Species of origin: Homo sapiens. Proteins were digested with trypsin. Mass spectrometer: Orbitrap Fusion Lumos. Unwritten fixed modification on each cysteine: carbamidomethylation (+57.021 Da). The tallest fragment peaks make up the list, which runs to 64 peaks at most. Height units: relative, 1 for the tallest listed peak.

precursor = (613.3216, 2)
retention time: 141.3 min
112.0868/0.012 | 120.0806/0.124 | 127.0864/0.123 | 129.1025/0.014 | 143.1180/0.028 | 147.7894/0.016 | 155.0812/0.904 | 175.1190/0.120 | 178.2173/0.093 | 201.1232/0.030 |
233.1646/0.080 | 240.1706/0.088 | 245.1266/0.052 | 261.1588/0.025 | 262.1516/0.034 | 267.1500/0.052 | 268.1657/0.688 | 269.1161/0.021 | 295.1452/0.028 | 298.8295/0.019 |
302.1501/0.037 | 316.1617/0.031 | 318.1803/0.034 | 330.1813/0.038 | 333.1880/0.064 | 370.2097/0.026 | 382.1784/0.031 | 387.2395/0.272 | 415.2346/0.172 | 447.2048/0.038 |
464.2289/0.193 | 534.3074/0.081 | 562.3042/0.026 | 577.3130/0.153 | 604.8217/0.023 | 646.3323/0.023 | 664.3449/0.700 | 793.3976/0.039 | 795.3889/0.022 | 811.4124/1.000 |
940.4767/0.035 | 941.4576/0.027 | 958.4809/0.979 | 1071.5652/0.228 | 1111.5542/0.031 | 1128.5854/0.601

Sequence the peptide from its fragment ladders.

The precursor at m/z 613.3216, charge 2+, has a neutral mass of 1224.629 Da.

y series, C-terminal residue first, counted from water plus a proton (19.018):
y1 175.1190: +156.1012 = R
y2 262.1516: +87.0326 = S
y3 333.1880: +71.0364 = A
y4 464.2289: +131.0409 = M
y5 577.3130: +113.0841 = L/I
y6 664.3449: +87.0319 = S
y7 811.4124: +147.0675 = F
y8 958.4809: +147.0685 = F
y9 1071.5652: +113.0843 = L/I
y10 1128.5854: +57.0202 = G
MH+ - last y ion: 97.05 = P

b ladder, starting at 1.007 for a proton, read from the N-terminus:
b2 155.0812: +154.0739 = perhaps G + P (order unknown)
b3 268.1657: +113.0845 = L/I
b4 415.2346: +147.0689 = F
b5 562.3042: +147.0696 = F

PGLFFSLMASR matches; calculated mass 1224.633 Da. These steps cannot tell L from I.

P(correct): 99%
Assignments: 112.0868 [imm. R-NH3], 120.0806 [imm. F], 127.0864 [a2+], 155.0812 [b2+], 175.1190 [y1+], 201.1232 [internal SL], 233.1646 [internal LF-CO], 240.1706 [a3+], 245.1266 [y2-NH3+], 261.1588 [internal LF], 262.1516 [y2+], 267.1500 [internal FF-CO], 268.1657 [b3+], 295.1452 [internal FF], 316.1617 [y3-NH3+], 318.1803 [internal GLF], 333.1880 [y3+], 382.1784 [internal FFS], 387.2395 [a4+], 415.2346 [b4+], 447.2048 [y4-NH3+], 464.2289 [y4+], 534.3074 [a5+], 562.3042 [b5+], 577.3130 [y5+], 646.3323 [y6-H2O+], 664.3449 [y6+], 793.3976 [y7-H2O+], 811.4124 [y7+], 940.4767 [y8-H2O+], 941.4576 [y8-NH3+], 958.4809 [y8+], 1071.5652 [y9+], 1111.5542 [y10-NH3+], 1128.5854 [y10+]